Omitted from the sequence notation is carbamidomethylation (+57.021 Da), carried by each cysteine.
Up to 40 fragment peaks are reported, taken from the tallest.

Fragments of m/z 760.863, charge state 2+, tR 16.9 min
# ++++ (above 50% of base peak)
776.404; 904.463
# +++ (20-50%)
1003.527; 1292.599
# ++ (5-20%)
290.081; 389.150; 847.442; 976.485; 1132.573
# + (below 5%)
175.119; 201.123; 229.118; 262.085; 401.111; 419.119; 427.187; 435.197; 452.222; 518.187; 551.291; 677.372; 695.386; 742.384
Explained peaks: 175.12 -> y1, 452.22 -> y3, 551.29 -> y4, 776.40 -> y6, 847.44 -> y7, 904.46 -> y8, 1003.53 -> y9, 1132.57 -> y10, 1292.60 -> y11, 229.12 -> b2, 389.15 -> b3, 518.19 -> b4, 435.20 -> y3-NH3, 201.12 -> a2, 262.09 -> int(EC-CO), 290.08 -> int(EC)
Assignment: VECEVGAPQVNYR
Confidence: secure
Modifications: only the fixed ones; Elemental formula: C64H101N19O22S; Monoisotopic mass: 1519.7089 Da; Matched intensity: 90%; Bond coverage: 9 of 12; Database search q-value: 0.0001; Observed mass: 1519.711 Da

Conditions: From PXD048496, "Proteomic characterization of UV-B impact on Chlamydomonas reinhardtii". Organism(s): Chlamydomonas reinhardtii. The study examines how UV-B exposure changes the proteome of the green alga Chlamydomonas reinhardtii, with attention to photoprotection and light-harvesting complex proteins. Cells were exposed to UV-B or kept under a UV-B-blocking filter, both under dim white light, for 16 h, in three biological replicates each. The sample: material: cells, membrane-enriched pellet; treatment: control (UV-B blocked); time: 16 h; medium: High Salt Medium. Digestion of the proteins employed trypsin. The mass spectrometer used for acquisition was Q Exactive HF.